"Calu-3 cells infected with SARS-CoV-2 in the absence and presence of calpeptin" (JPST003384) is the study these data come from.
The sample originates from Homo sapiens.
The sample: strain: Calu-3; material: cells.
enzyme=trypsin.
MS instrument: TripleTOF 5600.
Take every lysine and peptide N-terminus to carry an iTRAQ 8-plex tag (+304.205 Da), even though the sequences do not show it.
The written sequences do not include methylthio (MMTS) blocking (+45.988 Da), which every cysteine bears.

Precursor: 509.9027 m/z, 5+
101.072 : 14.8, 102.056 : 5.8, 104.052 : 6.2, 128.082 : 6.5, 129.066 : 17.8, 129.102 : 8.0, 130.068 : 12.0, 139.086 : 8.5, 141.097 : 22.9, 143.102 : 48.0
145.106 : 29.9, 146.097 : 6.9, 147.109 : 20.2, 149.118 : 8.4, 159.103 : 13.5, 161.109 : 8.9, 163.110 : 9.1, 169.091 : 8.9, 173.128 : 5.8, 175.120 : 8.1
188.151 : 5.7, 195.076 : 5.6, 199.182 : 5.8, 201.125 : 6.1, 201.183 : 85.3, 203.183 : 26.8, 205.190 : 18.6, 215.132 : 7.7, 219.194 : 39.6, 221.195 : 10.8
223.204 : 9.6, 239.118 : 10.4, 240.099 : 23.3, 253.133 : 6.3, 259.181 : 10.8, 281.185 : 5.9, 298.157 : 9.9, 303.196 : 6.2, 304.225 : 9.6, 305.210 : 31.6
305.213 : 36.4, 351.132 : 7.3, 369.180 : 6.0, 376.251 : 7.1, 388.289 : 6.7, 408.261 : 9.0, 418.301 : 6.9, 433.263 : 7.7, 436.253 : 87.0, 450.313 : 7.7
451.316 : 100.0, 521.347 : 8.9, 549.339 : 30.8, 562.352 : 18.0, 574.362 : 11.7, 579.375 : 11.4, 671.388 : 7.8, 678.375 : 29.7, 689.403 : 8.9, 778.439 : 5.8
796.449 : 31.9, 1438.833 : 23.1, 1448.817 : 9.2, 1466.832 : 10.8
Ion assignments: immonium Q (101.07); immonium E (102.06); immonium M (104.05); intact tag (305.21); a1+ (408.26); b1+ (436.25); y1+ (451.32); a2+ (521.35); b2+ (549.34); y2-NH3+ (562.35); y2+ (579.38); b3+ (678.38); b7-H2O+ (1466.83)
Candidate: MLETKWSLLQQQK [90%]
Modified residues: only the fixed ones; Precursor mass error: -3.7 ppm; Share of listed intensity explained: 34%; Bonds covered: 5 of 12; Species: Homo sapiens; Observed mass: 2544.477 Da